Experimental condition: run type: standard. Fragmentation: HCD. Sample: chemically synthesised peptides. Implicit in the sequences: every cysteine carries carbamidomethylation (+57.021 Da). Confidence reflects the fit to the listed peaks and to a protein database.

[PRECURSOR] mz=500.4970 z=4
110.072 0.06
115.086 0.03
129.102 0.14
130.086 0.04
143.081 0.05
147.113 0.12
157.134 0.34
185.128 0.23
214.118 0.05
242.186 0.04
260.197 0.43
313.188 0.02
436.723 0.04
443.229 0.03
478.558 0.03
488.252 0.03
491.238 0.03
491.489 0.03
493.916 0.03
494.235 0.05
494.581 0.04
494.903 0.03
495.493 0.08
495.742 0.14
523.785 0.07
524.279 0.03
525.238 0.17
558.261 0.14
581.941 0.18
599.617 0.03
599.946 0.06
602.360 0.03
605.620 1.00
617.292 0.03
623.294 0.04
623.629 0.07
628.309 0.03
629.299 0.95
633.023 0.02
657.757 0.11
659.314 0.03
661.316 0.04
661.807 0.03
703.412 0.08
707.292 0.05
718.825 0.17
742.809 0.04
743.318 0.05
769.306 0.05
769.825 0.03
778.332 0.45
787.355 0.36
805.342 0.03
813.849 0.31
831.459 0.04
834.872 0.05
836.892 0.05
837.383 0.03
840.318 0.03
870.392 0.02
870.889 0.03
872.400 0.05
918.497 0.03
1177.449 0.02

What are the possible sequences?
LAAAVHDCDQSQTARDLK
Confidence: 0.99

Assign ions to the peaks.
  605.620 y16³⁺
  629.299 y17³⁺
  260.197 y2
  787.355 y13²⁺
  157.134 a2
  185.128 b2
  581.941 y15³⁺
  718.825 y12²⁺
  525.238 y13³⁺
  129.102 y1-H2O
  558.261 y14³⁺
  147.113 y1
  703.412 y6
  523.785 y9²⁺
  110.072 imm(H)
  214.118 int. AAA
  836.892 y14²⁺
  872.400 y15²⁺
  143.081 int. AA
  242.186 y2-H2O
  661.316 y11²⁺
  130.086 y1-NH3
  602.360 y5
  918.497 y8
  870.889 b16²⁺+i
  115.086 int. AA-CO
  313.188 int. AAAV
  870.392 b16²⁺

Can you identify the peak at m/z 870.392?
m/z 870.392 is assigned as b16²⁺, that is, the first 16 residues (LAAAVHDCDQSQTARD), charge 2+.

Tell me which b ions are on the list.
b2 and b16.